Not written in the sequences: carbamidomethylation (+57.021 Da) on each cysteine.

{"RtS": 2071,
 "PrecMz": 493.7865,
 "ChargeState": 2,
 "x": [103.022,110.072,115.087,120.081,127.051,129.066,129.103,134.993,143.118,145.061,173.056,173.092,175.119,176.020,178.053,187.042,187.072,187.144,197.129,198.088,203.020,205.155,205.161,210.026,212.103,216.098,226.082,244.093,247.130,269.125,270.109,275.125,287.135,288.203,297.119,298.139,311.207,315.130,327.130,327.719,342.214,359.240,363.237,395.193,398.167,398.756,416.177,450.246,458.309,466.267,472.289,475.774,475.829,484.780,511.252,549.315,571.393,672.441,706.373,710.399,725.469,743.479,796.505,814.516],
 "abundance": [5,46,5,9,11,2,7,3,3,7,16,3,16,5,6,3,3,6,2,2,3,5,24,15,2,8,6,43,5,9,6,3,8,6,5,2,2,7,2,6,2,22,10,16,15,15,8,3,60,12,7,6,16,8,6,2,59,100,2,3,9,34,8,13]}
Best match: GDAATIVALR (0.99)
Chemical formula: C42H75N13O14 | Calculated monoisotopic mass: 985.5556 Da | Protein match: Nucleus accumbens-associated protein 2 (NACC2, Q96BF6) | Position in protein: 501-510 | Taxon: Homo sapiens
Ions assigned: 672.441 = y6, 458.309 = y4, 571.393 = y5, 244.093 = b3, 743.479 = y7, 359.240 = y3, 175.119 = y1, 173.056 = b2, 398.756 = y8-H2O 2+, 398.167 = b5-H2O, 814.516 = y8, 363.237 = y7-H2O 2+, 725.469 = y7-H2O, 484.780 = prec-H2O 2+, 216.098 = a3, 796.505 = y8-H2O, 287.135 = a4, 416.177 = b5, 315.130 = b4, 145.061 = a2, 288.203 = y2, 226.082 = b3-H2O, 511.252 = b6-H2O, 327.719 = y6-H2O 2+, 297.119 = b4-H2O, 173.092 = internal-AT, 187.072 = internal-DA, 342.214 = y3-NH3

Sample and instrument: Sampled organism(s): Homo sapiens. Recorded for this sample: strain: U2OS; material: cells; method: Q Exactive HF; fraction: F2. Enzymatic digestion was performed using trypsin. Ions fragmented via HCD.